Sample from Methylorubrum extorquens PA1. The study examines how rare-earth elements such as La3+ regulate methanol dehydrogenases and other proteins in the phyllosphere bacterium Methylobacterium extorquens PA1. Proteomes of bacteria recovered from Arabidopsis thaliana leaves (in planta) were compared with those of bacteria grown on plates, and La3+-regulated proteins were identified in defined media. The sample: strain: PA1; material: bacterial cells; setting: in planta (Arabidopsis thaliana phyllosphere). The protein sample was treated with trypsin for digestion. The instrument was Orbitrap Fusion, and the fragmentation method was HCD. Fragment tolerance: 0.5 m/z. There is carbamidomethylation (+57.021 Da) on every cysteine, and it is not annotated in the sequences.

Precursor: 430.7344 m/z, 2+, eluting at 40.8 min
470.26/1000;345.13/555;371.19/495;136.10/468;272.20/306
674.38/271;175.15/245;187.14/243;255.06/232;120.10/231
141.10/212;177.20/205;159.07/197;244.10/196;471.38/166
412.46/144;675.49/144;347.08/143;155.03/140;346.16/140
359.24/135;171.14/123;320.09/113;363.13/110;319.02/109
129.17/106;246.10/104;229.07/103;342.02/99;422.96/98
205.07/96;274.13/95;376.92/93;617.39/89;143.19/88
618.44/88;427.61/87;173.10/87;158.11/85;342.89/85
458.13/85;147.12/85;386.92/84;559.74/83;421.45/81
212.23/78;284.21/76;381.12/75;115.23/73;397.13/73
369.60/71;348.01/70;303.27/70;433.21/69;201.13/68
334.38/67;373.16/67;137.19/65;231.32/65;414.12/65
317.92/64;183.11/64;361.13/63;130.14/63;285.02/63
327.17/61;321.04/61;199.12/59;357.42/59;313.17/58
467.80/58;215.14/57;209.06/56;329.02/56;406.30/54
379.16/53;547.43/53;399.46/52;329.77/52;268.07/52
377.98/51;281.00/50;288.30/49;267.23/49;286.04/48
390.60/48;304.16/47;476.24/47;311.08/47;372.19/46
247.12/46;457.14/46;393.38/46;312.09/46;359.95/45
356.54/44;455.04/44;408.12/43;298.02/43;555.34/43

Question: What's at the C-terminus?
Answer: Arginine, i.e. R.

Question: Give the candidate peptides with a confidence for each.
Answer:
1) ADGFVVPR, probability 99%

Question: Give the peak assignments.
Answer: 175.15 -> y1; 272.20 -> y2; 371.19 -> y3; 470.26 -> y4; 617.39 -> y5; 674.38 -> y6; 187.14 -> b2; 244.10 -> b3; 158.11 -> y1-NH3; 373.16 -> b4-H2O; 159.07 -> a2; 120.10 -> imm. F; 372.19 -> y3 iso1; 471.38 -> y4 iso1; 675.49 -> y6 iso1

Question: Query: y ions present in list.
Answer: y1, y2, y3, y4, y5 and y6.

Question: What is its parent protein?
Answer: Aminopeptidase (TK0001_0833, A0A2N9AJ98), residues 35 to 42; number of other genes with the same peptide: 1.